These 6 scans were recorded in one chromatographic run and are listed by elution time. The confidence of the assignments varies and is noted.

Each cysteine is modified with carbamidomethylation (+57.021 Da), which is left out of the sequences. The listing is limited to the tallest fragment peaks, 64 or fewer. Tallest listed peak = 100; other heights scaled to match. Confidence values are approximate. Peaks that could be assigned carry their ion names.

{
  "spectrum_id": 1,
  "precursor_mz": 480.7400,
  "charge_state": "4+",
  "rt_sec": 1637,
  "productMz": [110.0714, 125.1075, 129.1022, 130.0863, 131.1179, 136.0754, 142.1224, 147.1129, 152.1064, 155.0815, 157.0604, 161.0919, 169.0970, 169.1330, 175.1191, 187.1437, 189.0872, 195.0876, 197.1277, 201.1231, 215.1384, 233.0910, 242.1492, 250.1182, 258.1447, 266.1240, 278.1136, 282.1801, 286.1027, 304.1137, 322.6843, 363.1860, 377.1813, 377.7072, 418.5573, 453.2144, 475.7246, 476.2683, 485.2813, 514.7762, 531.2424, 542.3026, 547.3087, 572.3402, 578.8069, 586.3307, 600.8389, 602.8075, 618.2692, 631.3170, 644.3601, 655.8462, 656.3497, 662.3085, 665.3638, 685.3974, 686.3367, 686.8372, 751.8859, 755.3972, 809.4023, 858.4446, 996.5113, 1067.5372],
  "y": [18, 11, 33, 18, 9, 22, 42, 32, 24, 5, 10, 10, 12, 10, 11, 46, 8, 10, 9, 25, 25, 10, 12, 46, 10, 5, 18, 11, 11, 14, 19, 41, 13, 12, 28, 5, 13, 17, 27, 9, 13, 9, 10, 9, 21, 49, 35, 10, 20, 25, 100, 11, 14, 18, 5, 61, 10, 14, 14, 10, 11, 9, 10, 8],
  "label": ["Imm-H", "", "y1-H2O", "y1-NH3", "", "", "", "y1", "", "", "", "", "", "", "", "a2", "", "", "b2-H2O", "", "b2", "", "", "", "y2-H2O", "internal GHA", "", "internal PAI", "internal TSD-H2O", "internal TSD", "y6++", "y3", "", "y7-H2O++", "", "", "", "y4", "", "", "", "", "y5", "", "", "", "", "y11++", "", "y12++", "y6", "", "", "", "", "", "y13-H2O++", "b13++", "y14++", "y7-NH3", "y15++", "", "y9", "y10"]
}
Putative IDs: {"LTSDIQGHASHQPAISEK isolated at M+1": "fair", "LTSDIQ[Deamidated]GHASHQPAISEK": "speculative"}
The extra dalton could be deamidation or an isotope peak.
Protein's organism: Homo sapiens | Neutral mass: 1918.931 Da (M+1 peak)

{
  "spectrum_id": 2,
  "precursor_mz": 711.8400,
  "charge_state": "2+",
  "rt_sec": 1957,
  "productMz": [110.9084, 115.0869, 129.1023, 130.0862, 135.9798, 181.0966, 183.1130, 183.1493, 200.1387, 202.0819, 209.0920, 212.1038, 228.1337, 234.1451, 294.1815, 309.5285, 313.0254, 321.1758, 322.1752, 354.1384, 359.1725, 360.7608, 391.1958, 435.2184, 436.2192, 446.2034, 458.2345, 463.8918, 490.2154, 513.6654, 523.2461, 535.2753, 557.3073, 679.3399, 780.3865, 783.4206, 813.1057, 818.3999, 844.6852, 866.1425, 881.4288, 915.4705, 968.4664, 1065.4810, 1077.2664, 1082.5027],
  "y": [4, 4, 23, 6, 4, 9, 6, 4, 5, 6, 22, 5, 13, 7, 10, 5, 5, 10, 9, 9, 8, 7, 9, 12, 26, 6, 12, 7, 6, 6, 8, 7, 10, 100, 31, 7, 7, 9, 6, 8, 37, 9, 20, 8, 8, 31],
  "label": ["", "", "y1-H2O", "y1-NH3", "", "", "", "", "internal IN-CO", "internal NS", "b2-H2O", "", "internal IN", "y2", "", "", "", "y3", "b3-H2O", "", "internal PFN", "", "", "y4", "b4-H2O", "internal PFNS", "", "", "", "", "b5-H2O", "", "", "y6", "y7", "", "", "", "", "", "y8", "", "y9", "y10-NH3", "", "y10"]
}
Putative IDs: {"EPINSTTPFNSSK isolated at M+1": "good"}
Modifications: none | Explained intensity: 68% | Protein's organism: Homo sapiens | Neutral mass: 1421.665 Da (M+1 peak) | Order taken from the database: E1-I3, P8-F9, S12-K13

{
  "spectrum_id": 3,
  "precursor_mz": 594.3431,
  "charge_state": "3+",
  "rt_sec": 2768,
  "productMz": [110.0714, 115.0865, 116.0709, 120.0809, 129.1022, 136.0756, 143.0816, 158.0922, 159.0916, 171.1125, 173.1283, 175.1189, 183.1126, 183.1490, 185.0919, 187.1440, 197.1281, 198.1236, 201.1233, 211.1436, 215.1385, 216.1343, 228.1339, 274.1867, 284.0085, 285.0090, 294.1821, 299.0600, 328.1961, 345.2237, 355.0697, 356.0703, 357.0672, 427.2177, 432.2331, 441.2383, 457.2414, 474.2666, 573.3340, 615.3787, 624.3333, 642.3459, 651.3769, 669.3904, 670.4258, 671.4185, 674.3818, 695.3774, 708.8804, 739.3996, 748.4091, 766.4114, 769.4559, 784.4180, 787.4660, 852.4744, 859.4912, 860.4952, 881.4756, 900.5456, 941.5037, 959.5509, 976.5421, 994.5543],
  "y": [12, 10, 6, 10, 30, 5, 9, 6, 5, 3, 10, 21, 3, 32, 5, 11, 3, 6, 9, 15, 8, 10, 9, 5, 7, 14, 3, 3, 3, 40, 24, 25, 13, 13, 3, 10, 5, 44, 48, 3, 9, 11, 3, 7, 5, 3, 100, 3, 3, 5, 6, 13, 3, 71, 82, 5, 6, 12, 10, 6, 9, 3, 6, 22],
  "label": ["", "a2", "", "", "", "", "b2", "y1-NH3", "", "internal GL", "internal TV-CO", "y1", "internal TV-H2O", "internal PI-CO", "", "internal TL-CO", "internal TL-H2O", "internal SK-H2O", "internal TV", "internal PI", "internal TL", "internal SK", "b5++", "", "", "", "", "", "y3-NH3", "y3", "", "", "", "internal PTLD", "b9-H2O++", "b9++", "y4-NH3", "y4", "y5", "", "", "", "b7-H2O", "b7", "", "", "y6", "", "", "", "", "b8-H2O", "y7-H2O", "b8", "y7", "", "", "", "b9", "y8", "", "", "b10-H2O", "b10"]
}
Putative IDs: {"AASKPTLDPIITVEGLR": "firm"}
Modifications: none | Explained intensity: 72% | Protein's organism: Homo sapiens | Neutral mass: 1780.007 Da | Order taken from the database: S3-P5, T6-L7, G15-L16

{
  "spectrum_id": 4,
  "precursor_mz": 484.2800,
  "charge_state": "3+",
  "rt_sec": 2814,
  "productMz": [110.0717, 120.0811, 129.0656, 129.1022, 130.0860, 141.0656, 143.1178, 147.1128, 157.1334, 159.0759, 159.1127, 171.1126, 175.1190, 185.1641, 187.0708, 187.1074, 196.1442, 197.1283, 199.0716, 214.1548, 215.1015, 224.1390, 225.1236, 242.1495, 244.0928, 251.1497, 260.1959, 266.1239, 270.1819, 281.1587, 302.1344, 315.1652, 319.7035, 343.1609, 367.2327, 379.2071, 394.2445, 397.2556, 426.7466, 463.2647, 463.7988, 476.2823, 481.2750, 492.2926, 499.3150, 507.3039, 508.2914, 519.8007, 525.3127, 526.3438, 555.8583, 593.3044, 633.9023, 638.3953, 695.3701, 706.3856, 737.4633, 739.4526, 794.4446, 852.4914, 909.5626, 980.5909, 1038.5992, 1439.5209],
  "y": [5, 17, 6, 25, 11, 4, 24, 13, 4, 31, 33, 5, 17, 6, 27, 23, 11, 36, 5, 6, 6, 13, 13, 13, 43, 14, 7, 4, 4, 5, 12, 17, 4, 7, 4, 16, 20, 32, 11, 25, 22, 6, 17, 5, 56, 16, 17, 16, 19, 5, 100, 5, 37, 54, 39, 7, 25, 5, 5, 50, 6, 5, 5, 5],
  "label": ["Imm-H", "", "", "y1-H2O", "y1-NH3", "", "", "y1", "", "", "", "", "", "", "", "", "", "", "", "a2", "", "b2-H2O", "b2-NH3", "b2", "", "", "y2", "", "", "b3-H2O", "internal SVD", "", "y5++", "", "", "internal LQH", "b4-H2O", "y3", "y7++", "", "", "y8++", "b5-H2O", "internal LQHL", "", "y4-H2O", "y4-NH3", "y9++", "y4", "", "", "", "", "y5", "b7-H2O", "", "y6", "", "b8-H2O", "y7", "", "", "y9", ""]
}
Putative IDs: {"QLGLSVDVLQHLK isolated at M+1": "good"}
Modifications: none | Explained intensity: 43% | Protein's organism: Homo sapiens | Neutral mass: 1449.818 Da (M+1 peak) | Order taken from the database: Q1-L2, G3-L4

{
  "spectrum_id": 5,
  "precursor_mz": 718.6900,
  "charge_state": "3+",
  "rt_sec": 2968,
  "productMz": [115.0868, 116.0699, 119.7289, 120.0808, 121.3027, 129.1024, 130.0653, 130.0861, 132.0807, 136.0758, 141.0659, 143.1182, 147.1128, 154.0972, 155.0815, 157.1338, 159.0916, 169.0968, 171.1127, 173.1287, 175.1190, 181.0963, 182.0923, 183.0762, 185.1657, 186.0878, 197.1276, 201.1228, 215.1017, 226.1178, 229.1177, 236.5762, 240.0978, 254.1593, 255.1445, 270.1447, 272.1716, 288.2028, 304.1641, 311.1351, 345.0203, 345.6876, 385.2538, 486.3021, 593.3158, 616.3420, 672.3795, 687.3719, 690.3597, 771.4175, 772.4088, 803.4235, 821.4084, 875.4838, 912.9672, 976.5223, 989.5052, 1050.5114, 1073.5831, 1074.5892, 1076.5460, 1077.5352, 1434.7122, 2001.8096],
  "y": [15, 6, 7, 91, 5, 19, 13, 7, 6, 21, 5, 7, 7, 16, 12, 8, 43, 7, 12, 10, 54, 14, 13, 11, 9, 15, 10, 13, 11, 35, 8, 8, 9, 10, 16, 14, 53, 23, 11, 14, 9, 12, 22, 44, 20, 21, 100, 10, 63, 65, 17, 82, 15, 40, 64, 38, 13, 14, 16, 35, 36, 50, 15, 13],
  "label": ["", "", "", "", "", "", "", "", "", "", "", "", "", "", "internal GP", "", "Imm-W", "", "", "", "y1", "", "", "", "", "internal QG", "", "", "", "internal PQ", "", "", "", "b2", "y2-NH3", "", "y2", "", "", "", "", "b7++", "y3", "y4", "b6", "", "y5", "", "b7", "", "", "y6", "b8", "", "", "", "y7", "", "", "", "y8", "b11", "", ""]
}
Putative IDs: {"RPQGPGPMGQASWMWTLPR isolated at M+1": "good"}
Modifications: none | Explained intensity: 47% | Protein's organism: Homo sapiens | Neutral mass: 2153.048 Da (M+1 peak) | Order taken from the database: R1-P2, Q3-G6, G9-A11

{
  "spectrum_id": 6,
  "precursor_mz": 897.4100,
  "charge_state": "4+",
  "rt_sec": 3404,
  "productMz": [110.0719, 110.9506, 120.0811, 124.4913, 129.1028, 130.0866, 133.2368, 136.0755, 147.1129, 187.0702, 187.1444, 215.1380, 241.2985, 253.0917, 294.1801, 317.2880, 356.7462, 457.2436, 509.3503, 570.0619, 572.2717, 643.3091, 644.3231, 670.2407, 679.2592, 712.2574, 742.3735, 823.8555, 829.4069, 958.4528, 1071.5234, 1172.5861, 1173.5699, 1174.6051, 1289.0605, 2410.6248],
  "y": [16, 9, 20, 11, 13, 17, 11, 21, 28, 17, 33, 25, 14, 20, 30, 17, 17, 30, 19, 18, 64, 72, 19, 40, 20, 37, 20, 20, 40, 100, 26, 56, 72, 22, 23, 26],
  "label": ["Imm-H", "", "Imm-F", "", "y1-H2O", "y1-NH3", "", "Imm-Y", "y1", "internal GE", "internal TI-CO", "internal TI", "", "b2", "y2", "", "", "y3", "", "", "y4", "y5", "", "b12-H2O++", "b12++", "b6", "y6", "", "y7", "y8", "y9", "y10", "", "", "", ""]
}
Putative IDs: {"HDSEQDNSDNNTIFVQGLGENVTIESVADYFK isolated at M+1": "fair"}
Neutral mass: 3585.611 Da (M+1 peak)

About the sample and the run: organism=Homo sapiens. Protein cleavage by trypsin. The spectra were recorded with HCD fragmentation.